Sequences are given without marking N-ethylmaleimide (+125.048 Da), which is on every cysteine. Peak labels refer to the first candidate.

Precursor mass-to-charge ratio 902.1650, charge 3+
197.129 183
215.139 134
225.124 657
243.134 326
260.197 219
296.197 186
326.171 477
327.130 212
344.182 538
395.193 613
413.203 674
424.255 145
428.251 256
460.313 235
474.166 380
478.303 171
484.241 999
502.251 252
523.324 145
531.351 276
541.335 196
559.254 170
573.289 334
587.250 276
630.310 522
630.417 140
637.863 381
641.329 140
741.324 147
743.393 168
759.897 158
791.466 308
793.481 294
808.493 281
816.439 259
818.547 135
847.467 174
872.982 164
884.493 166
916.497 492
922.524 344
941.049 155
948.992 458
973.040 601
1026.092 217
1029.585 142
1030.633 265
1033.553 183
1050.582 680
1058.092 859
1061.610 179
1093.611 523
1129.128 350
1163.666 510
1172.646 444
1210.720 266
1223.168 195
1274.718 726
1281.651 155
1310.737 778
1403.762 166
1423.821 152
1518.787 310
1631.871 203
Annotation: 197.129 [b2-H2O], 215.139 [b2], 260.197 [y2], 296.197 [b3-H2O], 326.171 [int. IPD], 327.130 [int. PDN], 428.251 [b4], 460.313 [y4], 474.166 [int. PDNM[+15.9949]], 523.324 [b5-H2O], 531.351 [y5], 541.335 [b5], 587.250 [int. PDNM[+15.9949]I], 630.417 [y6], 791.466 [b8-NH3], 793.481 [y7], 808.493 [b8], 922.524 [y8], 948.992 [y16 2+], 1033.553 [y9-NH3], 1050.582 [y9], 1163.666 [y10], 1281.651 [b12], 1310.737 [y11], 1423.821 [y12]
Candidate peptides:
* ITVNLGPIPDNM[+15.9949]IFIQEYVASLLK | 0.90
Formula: C125H202N28O36S; Theoretical neutral mass: 2703.4557 Da; Precursor mass error: +6.4 ppm; Explained intensity: 36%; Bonds covered: 14 of 23; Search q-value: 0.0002; Protein: Exportin-1 (emb, Q9TVM2); Residues whose order the peaks leave open: I1-T2, V3-N4, G6-I8, P9-M12, S21-L22, L23-K24

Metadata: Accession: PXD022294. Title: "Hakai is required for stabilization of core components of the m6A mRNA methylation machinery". organism=Drosophila melanogaster. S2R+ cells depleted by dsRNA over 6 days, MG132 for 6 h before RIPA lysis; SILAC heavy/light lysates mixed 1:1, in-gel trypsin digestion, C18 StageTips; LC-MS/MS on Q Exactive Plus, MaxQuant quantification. Recorded for this sample: strain: S2R+; material: cells; genotype: control knockdown (lacZ dsRNA). Peptides were produced with trypsin as the protease. Instrument: Q Exactive Plus; fragmentation: HCD.